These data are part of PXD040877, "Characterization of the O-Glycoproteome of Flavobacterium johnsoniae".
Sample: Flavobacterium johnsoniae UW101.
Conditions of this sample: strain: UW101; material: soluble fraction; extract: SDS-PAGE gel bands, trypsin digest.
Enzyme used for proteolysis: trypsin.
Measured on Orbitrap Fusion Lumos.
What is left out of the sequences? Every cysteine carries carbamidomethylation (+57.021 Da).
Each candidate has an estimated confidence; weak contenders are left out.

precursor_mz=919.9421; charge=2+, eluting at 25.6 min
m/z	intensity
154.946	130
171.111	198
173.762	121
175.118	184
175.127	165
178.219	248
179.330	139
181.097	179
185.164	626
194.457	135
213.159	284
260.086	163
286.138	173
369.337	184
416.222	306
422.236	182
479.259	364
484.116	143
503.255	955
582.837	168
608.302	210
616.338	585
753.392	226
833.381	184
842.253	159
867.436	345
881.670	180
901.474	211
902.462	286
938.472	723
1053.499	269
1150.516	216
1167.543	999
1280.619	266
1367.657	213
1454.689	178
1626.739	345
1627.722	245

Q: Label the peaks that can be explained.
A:
175.118: y1
416.222: y4
503.255: y5
616.338: y6
753.392: y7
867.436: y8
938.472: y9
1053.499: y10
1167.543: y11
1280.619: y12
1367.657: y13
1454.689: y14
1626.739: y16
213.159: b2
1150.516: y11-NH3
185.164: a2
171.111: int(IG)
260.086: int(GDS)
286.138: int(IGD)

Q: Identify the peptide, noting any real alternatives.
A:
1) VIGDSSINDANHISGPSR (0.90)

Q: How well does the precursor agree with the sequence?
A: The theoretical m/z is 919.9532, which gives an error of -12.1 ppm.

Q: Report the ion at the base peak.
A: mz=1167.543; ion=y11; description=the last 11 residues (NDANHISGPSR), charge 1+